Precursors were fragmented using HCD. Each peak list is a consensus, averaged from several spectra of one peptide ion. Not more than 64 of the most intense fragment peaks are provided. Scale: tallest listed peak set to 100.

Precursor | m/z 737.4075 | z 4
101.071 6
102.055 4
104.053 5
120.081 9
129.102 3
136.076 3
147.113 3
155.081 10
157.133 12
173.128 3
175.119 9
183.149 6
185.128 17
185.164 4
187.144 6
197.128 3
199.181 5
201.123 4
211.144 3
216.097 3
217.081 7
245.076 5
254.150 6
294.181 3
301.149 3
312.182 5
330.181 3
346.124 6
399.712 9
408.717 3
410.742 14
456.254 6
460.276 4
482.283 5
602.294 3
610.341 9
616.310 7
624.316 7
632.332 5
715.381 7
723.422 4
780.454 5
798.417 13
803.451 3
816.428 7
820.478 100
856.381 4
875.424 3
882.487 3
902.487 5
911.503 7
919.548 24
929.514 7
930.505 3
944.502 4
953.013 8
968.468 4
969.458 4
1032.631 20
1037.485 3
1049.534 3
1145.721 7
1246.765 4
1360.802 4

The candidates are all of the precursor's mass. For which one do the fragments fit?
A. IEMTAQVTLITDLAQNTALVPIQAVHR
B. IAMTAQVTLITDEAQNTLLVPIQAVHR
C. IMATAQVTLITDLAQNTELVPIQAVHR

Best fit: B

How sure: 99%
Explained peaks: 101.071 [imm(Q)]; 102.055 [imm(E)]; 104.053 [imm(M)]; 157.133 [a2]; 173.128 [int VT-CO]; 175.119 [y1]; 183.149 [int PI-CO]; 185.128 [b2]; 197.128 [int VP]; 201.123 [int VT]; 211.144 [int PI]; 216.097 [int NT]; 217.081 [int TD]; 245.076 [int DE]; 301.149 [int TAQ]; 346.124 [int TDE]; 410.742 [y7++]; 460.276 [y8++]; 482.283 [y4]; 610.341 [y5]; 616.310 [b6]; 715.381 [b7]; 723.422 [y6]; 780.454 [y14++]; 798.417 [b8-H2O]; 803.451 [y7-NH3]; 816.428 [b8]; 820.478 [y7]; 902.487 [y16++]; 911.503 [b9-H2O]; 919.548 [y8]; 929.514 [b9]; 930.505 [b9 isotope]; 944.502 [y17-NH3++]; 953.013 [y17++]; 1032.631 [y9]; 1145.721 [y10]; 1246.765 [y11]; 1360.802 [y12]